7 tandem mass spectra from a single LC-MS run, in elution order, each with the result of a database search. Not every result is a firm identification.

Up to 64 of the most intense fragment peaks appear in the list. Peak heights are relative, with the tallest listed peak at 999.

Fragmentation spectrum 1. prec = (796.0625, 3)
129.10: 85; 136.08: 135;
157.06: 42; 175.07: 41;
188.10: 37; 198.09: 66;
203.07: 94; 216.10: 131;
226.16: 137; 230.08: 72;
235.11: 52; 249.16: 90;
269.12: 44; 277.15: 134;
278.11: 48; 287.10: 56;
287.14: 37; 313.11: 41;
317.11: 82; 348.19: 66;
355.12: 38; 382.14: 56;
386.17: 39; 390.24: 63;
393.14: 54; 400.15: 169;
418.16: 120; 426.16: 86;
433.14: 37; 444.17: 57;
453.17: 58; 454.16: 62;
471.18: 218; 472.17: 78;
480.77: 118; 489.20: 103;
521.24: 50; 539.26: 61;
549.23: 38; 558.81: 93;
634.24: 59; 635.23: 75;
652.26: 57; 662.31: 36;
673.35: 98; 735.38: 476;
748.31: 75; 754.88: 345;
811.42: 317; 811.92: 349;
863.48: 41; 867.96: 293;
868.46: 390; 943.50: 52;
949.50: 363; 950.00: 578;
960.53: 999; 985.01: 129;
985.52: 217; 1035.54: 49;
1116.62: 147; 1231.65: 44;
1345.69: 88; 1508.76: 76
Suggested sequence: SN[+0.9840]NTAYLIYNDGVPKPVNYSR (prob. 95%)
Theoretical neutral mass: 2385.1601 Da
Share of listed intensity explained: 90%
Ions assigned:
129.10: 85 ?; 136.08: 135 immonium Y;
157.06: 42 ?; 175.07: 41 a2;
188.10: 37 internal-NT-CO; 198.09: 66 internal-NT-H2O;
203.07: 94 b2; 216.10: 131 internal-NT;
226.16: 137 internal-PK; 230.08: 72 internal-N[+0.9840]N;
235.11: 52 internal-AY; 249.16: 90 internal-YL-CO;
269.12: 44 internal-NTA-H2O; 277.15: 134 internal-YL;
278.11: 48 internal-YN; 287.10: 56 internal-NDG;
287.14: 37 internal-NTA; 313.11: 41 ?;
317.11: 82 b3; 348.19: 66 internal-AYL;
355.12: 38 ?; 382.14: 56 ?;
386.17: 39 internal-NDGV; 390.24: 63 internal-YLI;
393.14: 54 internal-YND; 400.15: 169 b4-H2O;
418.16: 120 b4; 426.16: 86 ?;
433.14: 37 ?; 444.17: 57 ?;
453.17: 58 ?; 454.16: 62 ?;
471.18: 218 b5-H2O; 472.17: 78 ?;
480.77: 118 y8++; 489.20: 103 b5;
521.24: 50 ?; 539.26: 61 y4;
549.23: 38 ?; 558.81: 93 y10++;
634.24: 59 ?; 635.23: 75 b6-NH3;
652.26: 57 b6; 662.31: 36 ?;
673.35: 98 y12++; 735.38: 476 y6;
748.31: 75 b7-NH3; 754.88: 345 y13++;
811.42: 317 y14++; 811.92: 349 y14++ M+1;
863.48: 41 y7; 867.96: 293 y15++;
868.46: 390 y15++ M+1; 943.50: 52 y8-NH3;
949.50: 363 y16++; 950.00: 578 y16++ M+1;
960.53: 999 y8; 985.01: 129 y17++;
985.52: 217 y17++ M+1; 1035.54: 49 y18++;
1116.62: 147 y10; 1231.65: 44 y11;
1345.69: 88 y12; 1508.76: 76 y13

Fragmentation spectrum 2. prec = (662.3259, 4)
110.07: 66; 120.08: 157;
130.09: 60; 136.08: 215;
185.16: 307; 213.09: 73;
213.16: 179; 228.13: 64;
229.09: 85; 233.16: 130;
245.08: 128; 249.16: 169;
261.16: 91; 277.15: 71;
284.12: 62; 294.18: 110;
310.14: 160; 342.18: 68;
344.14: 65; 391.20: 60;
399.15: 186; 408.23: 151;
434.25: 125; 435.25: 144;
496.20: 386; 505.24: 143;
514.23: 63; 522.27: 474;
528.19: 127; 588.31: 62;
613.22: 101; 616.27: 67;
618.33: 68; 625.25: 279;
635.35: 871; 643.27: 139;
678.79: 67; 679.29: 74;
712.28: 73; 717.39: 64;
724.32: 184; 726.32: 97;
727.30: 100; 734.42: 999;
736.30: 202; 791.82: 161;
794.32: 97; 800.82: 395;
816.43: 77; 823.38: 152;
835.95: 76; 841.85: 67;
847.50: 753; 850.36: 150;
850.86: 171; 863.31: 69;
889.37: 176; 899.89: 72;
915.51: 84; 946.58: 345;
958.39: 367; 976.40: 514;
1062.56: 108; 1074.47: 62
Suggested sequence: IYSHDGTDSPPDADEVVIVLNNFK picked at isotope +1 (prob. 90%)
Theoretical neutral mass: 2644.2657 Da
Share of listed intensity explained: 84%
Ions assigned:
110.07: 66 immonium H; 120.08: 157 immonium F;
130.09: 60 y1-NH3; 136.08: 215 immonium Y;
185.16: 307 internal-VI-CO; 213.09: 73 internal-PD;
213.16: 179 internal-VI; 228.13: 64 internal-LN;
229.09: 85 internal-NN; 233.16: 130 ?;
245.08: 128 internal-DE; 249.16: 169 a2;
261.16: 91 ?; 277.15: 71 b2;
284.12: 62 internal-PDA; 294.18: 110 y2;
310.14: 160 internal-PPD; 342.18: 68 internal-LNN;
344.14: 65 internal-DEV; 391.20: 60 y3-NH3;
399.15: 186 internal-PDAD; 408.23: 151 y3;
434.25: 125 ?; 435.25: 144 ?;
496.20: 386 internal-PPDAD; 505.24: 143 y4-NH3;
514.23: 63 ?; 522.27: 474 y4;
528.19: 127 internal-PDADE; 588.31: 62 ?;
613.22: 101 ?; 616.27: 67 b5;
618.33: 68 y5-NH3; 625.25: 279 internal-PPDADE;
635.35: 871 y5; 643.27: 139 b12++;
678.79: 67 b13++; 679.29: 74 b13++ M+1;
712.28: 73 ?; 717.39: 64 y6-NH3;
724.32: 184 ?; 726.32: 97 ?;
727.30: 100 b14-H2O++; 734.42: 999 y6;
736.30: 202 b14++; 791.82: 161 b15-H2O++;
794.32: 97 ?; 800.82: 395 b15++;
816.43: 77 ?; 823.38: 152 ?;
835.95: 76 ?; 841.85: 67 ?;
847.50: 753 y7; 850.36: 150 b16++;
850.86: 171 b16++ M+1; 863.31: 69 ?;
889.37: 176 b8; 899.89: 72 b17++;
915.51: 84 ?; 946.58: 345 y8;
958.39: 367 b9-H2O; 976.40: 514 b9;
1062.56: 108 ?; 1074.47: 62 ?

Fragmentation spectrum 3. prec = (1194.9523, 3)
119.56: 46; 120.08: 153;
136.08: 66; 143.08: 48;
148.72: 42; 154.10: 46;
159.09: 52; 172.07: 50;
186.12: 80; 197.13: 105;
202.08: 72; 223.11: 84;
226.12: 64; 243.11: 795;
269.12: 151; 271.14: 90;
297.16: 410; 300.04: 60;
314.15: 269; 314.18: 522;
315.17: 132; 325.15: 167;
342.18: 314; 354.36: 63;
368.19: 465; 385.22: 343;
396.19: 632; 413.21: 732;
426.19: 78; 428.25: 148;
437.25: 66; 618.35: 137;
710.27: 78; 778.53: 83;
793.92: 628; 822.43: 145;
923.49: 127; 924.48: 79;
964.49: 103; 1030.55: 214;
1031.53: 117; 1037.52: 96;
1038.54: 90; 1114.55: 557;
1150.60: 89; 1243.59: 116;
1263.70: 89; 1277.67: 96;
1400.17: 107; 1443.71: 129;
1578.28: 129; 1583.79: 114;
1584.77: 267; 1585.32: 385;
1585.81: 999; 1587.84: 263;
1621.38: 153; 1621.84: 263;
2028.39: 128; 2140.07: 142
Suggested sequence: AGNVAPGTFTLYLHPVDNQPPEILNTGFTIQEK picked at isotope +1 (prob. 85%); or something unlisted (prob. 15%)
Theoretical neutral mass: 3580.8202 Da
Share of listed intensity explained: 58%
Ions assigned:
119.56: 46 ?; 120.08: 153 immonium F;
136.08: 66 immonium Y; 143.08: 48 ?;
148.72: 42 ?; 154.10: 46 ?;
159.09: 52 ?; 172.07: 50 internal-GN;
186.12: 80 ?; 197.13: 105 internal-PV;
202.08: 72 ?; 223.11: 84 ?;
226.12: 64 internal-QP; 243.11: 795 b3;
269.12: 151 ?; 271.14: 90 internal-GNV;
297.16: 410 ?; 300.04: 60 ?;
314.15: 269 ?; 314.18: 522 a4;
315.17: 132 ?; 325.15: 167 b4-NH3;
342.18: 314 b4; 354.36: 63 ?;
368.19: 465 ?; 385.22: 343 a5;
396.19: 632 b5-NH3; 413.21: 732 b5;
426.19: 78 ?; 428.25: 148 ?;
437.25: 66 ?; 618.35: 137 y5;
710.27: 78 ?; 778.53: 83 ?;
793.92: 628 y14++; 822.43: 145 y7;
923.49: 127 y8; 924.48: 79 ?;
964.49: 103 ?; 1030.55: 214 ?;
1031.53: 117 ?; 1037.52: 96 y9;
1038.54: 90 ?; 1114.55: 557 ?;
1150.60: 89 y10; 1243.59: 116 ?;
1263.70: 89 y11; 1277.67: 96 ?;
1400.17: 107 ?; 1443.71: 129 ?;
1578.28: 129 ?; 1583.79: 114 ?;
1584.77: 267 ?; 1585.32: 385 y28++;
1585.81: 999 y28++ M+1; 1587.84: 263 ?;
1621.38: 153 ?; 1621.84: 263 b16-NH3;
2028.39: 128 ?; 2140.07: 142 y19

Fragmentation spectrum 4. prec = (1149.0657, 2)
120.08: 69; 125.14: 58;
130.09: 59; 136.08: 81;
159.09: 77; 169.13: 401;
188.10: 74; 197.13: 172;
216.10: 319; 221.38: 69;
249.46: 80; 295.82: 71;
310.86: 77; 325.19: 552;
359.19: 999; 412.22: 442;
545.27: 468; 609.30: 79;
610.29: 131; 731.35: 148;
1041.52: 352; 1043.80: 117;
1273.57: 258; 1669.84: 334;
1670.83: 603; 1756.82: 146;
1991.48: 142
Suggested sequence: NTPVQ[+0.9840]SPVSLGEDLQWWPDK (prob. 45%); or NTPVQSPVSLGEDLQWWPDK picked at isotope +1 (prob. 30%); or NTPVQSPVSLGEDLQ[+0.9840]WWPDK (prob. 10%)
Ions assigned, assuming the first:
120.08: 69 ?; 125.14: 58 ?;
130.09: 59 y1-NH3; 136.08: 81 ?;
159.09: 77 immonium W; 169.13: 401 internal-PV-CO;
188.10: 74 a2; 197.13: 172 internal-PV;
216.10: 319 b2; 221.38: 69 ?;
249.46: 80 ?; 295.82: 71 ?;
310.86: 77 ?; 325.19: 552 ?;
359.19: 999 y3; 412.22: 442 b4;
545.27: 468 y4; 609.30: 79 ?;
610.29: 131 b6-H2O; 731.35: 148 y5;
1041.52: 352 y18++; 1043.80: 117 ?;
1273.57: 258 y10; 1669.84: 334 y14;
1670.83: 603 ?; 1756.82: 146 y15;
1991.48: 142 ?

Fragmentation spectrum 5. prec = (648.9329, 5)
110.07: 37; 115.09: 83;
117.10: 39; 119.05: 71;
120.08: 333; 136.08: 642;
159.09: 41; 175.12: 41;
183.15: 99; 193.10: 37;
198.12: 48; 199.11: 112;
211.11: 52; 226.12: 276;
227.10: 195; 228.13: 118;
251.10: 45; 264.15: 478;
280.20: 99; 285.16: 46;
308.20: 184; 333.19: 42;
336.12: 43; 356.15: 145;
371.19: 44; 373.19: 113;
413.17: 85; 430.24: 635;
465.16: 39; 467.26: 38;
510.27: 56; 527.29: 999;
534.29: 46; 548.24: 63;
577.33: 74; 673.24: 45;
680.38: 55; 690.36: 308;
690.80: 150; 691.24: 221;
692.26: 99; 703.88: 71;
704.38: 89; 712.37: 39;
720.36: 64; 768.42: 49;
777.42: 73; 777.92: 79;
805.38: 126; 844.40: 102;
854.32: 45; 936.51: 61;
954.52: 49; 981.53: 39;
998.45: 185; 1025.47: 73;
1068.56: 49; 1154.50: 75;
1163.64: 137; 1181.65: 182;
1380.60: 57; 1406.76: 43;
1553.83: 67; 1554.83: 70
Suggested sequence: VQGFWLIHSIPQFPPIPEEGYDYPPTGR (prob. 99%)
Theoretical neutral mass: 3239.6080 Da
Share of listed intensity explained: 82%
Ions assigned:
110.07: 37 immonium H; 115.09: 83 ?;
117.10: 39 ?; 119.05: 71 ?;
120.08: 333 immonium F; 136.08: 642 immonium Y;
159.09: 41 immonium W; 175.12: 41 y1;
183.15: 99 ?; 193.10: 37 ?;
198.12: 48 internal-PQ-CO; 199.11: 112 internal-PT;
211.11: 52 b2-NH3; 226.12: 276 internal-PQ;
227.10: 195 internal-PE; 228.13: 118 b2;
251.10: 45 ?; 264.15: 478 y5++;
280.20: 99 ?; 285.16: 46 b3;
308.20: 184 internal-PPI; 333.19: 42 y3;
336.12: 43 internal-GYD; 356.15: 145 internal-PEE;
371.19: 44 ?; 373.19: 113 internal-PQF;
413.17: 85 internal-PEEG; 430.24: 635 y4;
465.16: 39 internal-EGYD; 467.26: 38 ?;
510.27: 56 y5-NH3; 527.29: 999 y5;
534.29: 46 internal-PPIPE; 548.24: 63 ?;
577.33: 74 ?; 673.24: 45 ?;
680.38: 55 internal-PQFPPI; 690.36: 308 y6;
690.80: 150 y12++; 691.24: 221 ?;
692.26: 99 ?; 703.88: 71 b12++;
704.38: 89 b12++ M+1; 712.37: 39 ?;
720.36: 64 ?; 768.42: 49 b13-H2O++;
777.42: 73 b13++; 777.92: 79 b13++ M+1;
805.38: 126 y7; 844.40: 102 y15++;
854.32: 45 ?; 936.51: 61 ?;
954.52: 49 ?; 981.53: 39 b8;
998.45: 185 ?; 1025.47: 73 y9;
1068.56: 49 b9; 1154.50: 75 y10;
1163.64: 137 b10-H2O; 1181.65: 182 b10;
1380.60: 57 y12; 1406.76: 43 b12;
1553.83: 67 b13; 1554.83: 70 b13 M+1

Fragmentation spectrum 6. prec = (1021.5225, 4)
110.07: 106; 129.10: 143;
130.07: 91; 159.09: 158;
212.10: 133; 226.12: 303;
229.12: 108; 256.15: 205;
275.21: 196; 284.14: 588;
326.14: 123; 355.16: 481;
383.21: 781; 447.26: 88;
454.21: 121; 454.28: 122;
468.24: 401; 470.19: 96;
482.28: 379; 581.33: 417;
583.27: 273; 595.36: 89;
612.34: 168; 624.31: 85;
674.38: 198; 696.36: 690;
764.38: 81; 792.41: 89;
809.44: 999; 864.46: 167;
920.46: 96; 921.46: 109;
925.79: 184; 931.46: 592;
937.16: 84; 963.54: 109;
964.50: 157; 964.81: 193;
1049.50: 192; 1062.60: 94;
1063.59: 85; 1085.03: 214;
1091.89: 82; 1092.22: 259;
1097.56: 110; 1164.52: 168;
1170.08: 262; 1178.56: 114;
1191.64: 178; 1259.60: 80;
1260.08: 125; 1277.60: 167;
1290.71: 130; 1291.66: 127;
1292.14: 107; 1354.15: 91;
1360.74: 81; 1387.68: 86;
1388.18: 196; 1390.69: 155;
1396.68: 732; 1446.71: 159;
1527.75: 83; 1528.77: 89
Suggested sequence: LDPQELLPWVVPNNQGIAQEEALHLIDEMDLNGDKK picked at isotope +1 (prob. 85%); or something unlisted (prob. 15%)
Theoretical neutral mass: 4081.0466 Da
Share of listed intensity explained: 82%
Ions assigned:
110.07: 106 immonium H; 129.10: 143 y1-H2O;
130.07: 91 ?; 159.09: 158 immonium W;
212.10: 133 internal-PN; 226.12: 303 internal-PQ;
229.12: 108 b2; 256.15: 205 internal-PW-CO;
275.21: 196 y2; 284.14: 588 internal-PW;
326.14: 123 internal-PNN; 355.16: 481 internal-PQE;
383.21: 781 internal-PWV; 447.26: 88 y4;
454.21: 121 internal-PNNQ; 454.28: 122 ?;
468.24: 401 internal-PQEL; 470.19: 96 internal-DPQE;
482.28: 379 internal-PWVV; 581.33: 417 internal-PQELL;
583.27: 273 b5; 595.36: 89 ?;
612.34: 168 ?; 624.31: 85 internal-PNNQGI;
674.38: 198 y6; 696.36: 690 b6;
764.38: 81 y13++; 792.41: 89 b7-NH3;
809.44: 999 b7; 864.46: 167 ?;
920.46: 96 y8; 921.46: 109 y8 M+1;
925.79: 184 ?; 931.46: 592 y25+++;
937.16: 84 ?; 963.54: 109 ?;
964.50: 157 ?; 964.81: 193 ?;
1049.50: 192 y9; 1062.60: 94 ?;
1063.59: 85 ?; 1085.03: 214 y19++;
1091.89: 82 y29+++; 1092.22: 259 y29+++ M+1;
1097.56: 110 ?; 1164.52: 168 y10;
1170.08: 262 y21++; 1178.56: 114 ?;
1191.64: 178 b10; 1259.60: 80 y11-H2O;
1260.08: 125 ?; 1277.60: 167 y11;
1290.71: 130 b11; 1291.66: 127 ?;
1292.14: 107 ?; 1354.15: 91 ?;
1360.74: 81 ?; 1387.68: 86 y25-H2O++;
1388.18: 196 y25-NH3++; 1390.69: 155 y12;
1396.68: 732 y25++; 1446.71: 159 ?;
1527.75: 83 y13; 1528.77: 89 y13 M+1

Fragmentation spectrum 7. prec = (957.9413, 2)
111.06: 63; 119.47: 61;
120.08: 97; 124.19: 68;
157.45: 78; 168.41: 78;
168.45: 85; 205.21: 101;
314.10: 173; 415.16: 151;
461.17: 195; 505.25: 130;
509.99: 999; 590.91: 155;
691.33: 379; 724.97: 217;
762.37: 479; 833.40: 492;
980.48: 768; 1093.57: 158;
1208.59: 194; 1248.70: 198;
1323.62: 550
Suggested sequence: [+42.0106]-SDSFLDDIFAAWMAQR (prob. 99%)
Theoretical neutral mass: 1913.8618 Da
Share of listed intensity explained: 62%
Ions assigned:
111.06: 63 ?; 119.47: 61 ?;
120.08: 97 immonium F; 124.19: 68 ?;
157.45: 78 ?; 168.41: 78 ?;
168.45: 85 ?; 205.21: 101 ?;
314.10: 173 b3-H2O; 415.16: 151 ?;
461.17: 195 b4-H2O; 505.25: 130 y4;
509.99: 999 ?; 590.91: 155 ?;
691.33: 379 y5; 724.97: 217 ?;
762.37: 479 y6; 833.40: 492 y7;
980.48: 768 y8; 1093.57: 158 y9;
1208.59: 194 y10; 1248.70: 198 ?;
1323.62: 550 y11

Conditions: The biological material was derived from Homo sapiens. Protease for the digest: trypsin. MS2 fragmentation method: HCD.